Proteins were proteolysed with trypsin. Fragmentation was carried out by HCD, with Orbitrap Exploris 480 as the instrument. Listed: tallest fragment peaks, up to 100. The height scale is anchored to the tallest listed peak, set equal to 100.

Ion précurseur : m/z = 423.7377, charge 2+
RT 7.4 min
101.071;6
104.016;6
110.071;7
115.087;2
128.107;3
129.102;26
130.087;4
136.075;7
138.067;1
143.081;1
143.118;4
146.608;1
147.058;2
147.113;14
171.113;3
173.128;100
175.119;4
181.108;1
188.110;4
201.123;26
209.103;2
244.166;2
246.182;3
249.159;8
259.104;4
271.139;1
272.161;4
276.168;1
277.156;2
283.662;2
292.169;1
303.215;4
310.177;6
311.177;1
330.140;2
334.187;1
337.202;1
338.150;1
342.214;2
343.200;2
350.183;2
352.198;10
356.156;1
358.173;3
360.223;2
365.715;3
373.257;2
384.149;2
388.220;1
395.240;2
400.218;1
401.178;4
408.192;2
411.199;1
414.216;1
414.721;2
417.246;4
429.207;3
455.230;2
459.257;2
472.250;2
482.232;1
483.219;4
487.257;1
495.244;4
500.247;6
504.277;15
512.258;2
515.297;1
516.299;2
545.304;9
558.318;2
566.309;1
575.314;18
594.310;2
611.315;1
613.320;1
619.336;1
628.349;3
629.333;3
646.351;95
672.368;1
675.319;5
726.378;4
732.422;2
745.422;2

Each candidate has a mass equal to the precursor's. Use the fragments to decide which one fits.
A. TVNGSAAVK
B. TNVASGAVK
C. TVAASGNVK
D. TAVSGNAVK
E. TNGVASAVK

Answer: C (TVAASGNVK). Matched b and y ions: 5 for A, 3 for B, 12 for C, 5 for D and 3 for E.

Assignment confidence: very strong, 99%
Annotated peaks: 147.113 y1, 246.182 y2, 360.223 y3, 417.246 y4, 504.277 y5, 575.314 y6, 646.351 y7, 745.422 y8, 201.123 b2, 272.161 b3, 343.200 b4, 487.257 b6, 129.102 y1-H2O, 130.087 y1-NH3, 342.214 y3-H2O, 400.218 y4-NH3, 628.349 y7-H2O, 629.333 y7-NH3, 173.128 a2, 244.166 a3, 459.257 a6, 115.087 int. AA-CO, 143.081 int. AA, 143.118 int. VA-CO, 171.113 int. VA, 259.104 int. SGN, 271.139 int. GNV, 330.140 int. ASGN, 358.173 int. SGNV